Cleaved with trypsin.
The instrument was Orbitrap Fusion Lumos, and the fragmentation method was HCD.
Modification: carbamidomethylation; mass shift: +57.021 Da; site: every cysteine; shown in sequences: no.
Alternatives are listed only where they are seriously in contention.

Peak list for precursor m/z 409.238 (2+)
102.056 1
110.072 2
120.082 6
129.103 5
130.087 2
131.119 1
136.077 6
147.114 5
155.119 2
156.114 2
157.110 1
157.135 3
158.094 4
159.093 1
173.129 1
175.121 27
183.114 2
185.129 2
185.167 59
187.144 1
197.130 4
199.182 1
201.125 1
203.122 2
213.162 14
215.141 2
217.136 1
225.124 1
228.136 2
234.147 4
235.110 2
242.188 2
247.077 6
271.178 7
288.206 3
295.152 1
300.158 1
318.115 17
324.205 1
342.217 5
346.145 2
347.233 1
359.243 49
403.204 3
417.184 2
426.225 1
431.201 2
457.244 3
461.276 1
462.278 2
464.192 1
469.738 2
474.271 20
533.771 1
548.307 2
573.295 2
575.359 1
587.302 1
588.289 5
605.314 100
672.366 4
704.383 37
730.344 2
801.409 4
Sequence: IVMDAIR
Certainty: 0.99
Chemical formula: C35H64N10O10S; Calculated monoisotopic mass: 816.4528 Da; Explained intensity: 80%; Residues whose order the peaks leave open: none
Assignments: y1-H2O (157.110); int. AI-CO (157.135); y1-NH3 (158.094); y1 (175.121); int. AI (185.129); a2 (185.167); b2 (213.162); int. MD (247.077); y2-NH3 (271.178); y2 (288.206); int. DAI (300.158); int. MDA (318.115); y3-NH3 (342.217); int. VMD (346.145); y3 (359.243); int. VMDA (417.184); int. MDAI (431.201); y4-NH3 (457.244); y4 (474.271); y5-H2O (587.302); y5-NH3 (588.289); y5 (605.314); y6 (704.383)